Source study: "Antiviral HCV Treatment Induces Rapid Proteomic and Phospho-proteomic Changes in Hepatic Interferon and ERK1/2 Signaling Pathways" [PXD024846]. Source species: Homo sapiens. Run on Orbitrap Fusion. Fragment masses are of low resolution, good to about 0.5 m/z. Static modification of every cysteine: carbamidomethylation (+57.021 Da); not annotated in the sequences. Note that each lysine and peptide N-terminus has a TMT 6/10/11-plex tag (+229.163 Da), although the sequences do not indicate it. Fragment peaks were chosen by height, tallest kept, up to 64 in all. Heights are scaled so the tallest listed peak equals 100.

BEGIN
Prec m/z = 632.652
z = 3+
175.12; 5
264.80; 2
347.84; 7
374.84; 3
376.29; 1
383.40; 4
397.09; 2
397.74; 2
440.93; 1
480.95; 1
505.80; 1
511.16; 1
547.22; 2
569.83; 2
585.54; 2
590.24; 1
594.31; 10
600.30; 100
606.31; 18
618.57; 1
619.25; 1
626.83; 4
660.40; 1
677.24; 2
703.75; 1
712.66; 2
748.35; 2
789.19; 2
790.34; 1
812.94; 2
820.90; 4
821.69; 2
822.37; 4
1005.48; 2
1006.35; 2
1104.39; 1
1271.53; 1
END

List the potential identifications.
AARPS[Phospho]VSEELTAAER (confidence 98%)

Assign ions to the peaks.
600.30 [precursor-H3PO4+++], 347.84 [b5-H3PO4++], 175.12 [y1], 1005.48 [y9], 677.24 [b11-H3PO4++], 712.66 [b12-H3PO4++], 264.80 [b3++], 748.35 [b13-H3PO4++], 1006.35 [y9 isotope], 1271.53 [y11]

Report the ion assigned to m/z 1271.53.
The ion observed at m/z 1271.53 is y11. It represents the last 11 residues (SVSEELTAAER), charge 1+.